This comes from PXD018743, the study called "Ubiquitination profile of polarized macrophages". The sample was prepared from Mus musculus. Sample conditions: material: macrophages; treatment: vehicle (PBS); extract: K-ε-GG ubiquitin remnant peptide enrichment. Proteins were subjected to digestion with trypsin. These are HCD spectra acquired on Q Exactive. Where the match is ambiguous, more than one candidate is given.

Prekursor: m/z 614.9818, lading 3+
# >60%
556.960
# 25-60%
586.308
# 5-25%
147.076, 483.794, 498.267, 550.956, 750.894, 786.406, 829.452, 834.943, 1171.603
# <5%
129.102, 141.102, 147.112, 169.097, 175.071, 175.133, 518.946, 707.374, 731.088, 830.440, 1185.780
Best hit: SSPASK[GG]PGSTPSRPSSAK [probable, 90%]
Modifications: a diglycine remnant of ubiquitin on K6 | Calculated monoisotopic mass: 1841.9232 Da | Intensity explained: 87% | Residues whose order the peaks leave open: P7-T10, P11-A17
Ions assigned:
129.102: y1-H2O
141.102: internal PA-CO
147.076: a2
147.112: y1
169.097: internal PA
175.071: b2
498.267: internal PASK[GG]
556.960: y16+++
586.308: y12++
707.374: y13++
750.894: y14++
786.406: y15++
829.452: y8
834.943: y16++
1171.603: y12